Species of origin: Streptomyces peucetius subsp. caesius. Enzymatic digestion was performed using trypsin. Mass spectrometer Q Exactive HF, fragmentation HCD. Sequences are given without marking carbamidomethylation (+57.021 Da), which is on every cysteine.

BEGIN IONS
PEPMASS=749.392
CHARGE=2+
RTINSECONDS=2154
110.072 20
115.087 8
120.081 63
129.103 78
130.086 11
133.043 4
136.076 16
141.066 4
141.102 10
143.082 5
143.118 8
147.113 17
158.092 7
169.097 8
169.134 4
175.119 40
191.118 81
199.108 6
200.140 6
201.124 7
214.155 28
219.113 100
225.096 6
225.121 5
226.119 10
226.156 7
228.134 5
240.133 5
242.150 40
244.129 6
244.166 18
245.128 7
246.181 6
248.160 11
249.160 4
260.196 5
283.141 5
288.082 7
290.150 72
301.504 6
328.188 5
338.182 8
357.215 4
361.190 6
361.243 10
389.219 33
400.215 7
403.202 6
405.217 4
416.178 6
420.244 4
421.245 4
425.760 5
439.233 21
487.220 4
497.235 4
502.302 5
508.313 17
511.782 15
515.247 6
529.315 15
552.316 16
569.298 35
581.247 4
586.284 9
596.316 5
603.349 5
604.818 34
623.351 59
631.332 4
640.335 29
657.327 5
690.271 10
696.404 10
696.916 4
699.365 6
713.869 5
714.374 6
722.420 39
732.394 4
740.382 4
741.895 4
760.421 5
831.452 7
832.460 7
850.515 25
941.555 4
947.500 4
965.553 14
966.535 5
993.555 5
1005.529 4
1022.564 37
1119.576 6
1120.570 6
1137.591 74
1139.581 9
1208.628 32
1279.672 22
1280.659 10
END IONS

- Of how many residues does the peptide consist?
  Its length is 14 residues.

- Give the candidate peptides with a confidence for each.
  AFAAN[Deamidated]GDKVAITYR
Probability: 0.99

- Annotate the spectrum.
  y1 +R at 175.119, y2 +Y at 338.182, y3 +T at 439.233, y4 +I at 552.316, y5 +A at 623.351, y6 +V at 722.420, y7 +K at 850.515, y7(2+) at 425.760, y9 +GD at 1022.564, y9(2+) at 511.782, y10 +N[Deamidated] at 1137.591, y10(2+) at 569.298, y11 +A at 1208.628, y11(2+) at 604.818, y12 +A at 1279.672, y12(2+) at 640.335, y13(2+) +F at 713.869, b2 +AF at 219.113, b3 +A at 290.150, b4 +A at 361.190, y1-17 at 158.092, y9-17 at 1005.529, y10-18 at 1119.576, y10-17 at 1120.570, y12-18(2+) at 631.332, a2 at 191.118, p-18(2+) at 740.382, internal AA-28 at 115.087, internal AA at 143.082, internal DK at 244.129, internal N[Deamidated]GD at 288.082, internal N[Deamidated]GDK at 416.178, imm. F at 120.081, imm. Y at 136.076, y13(2+) M+1 at 714.374

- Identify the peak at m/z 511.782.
  m/z 511.782 = y9(2+); the last 9 residues (GDKVAITYR), charge 2+.

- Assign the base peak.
  At m/z 219.113 the ion is b2, which denotes the first 2 residues (AF), charge 1+.

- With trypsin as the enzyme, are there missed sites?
  1, C-terminal to K8.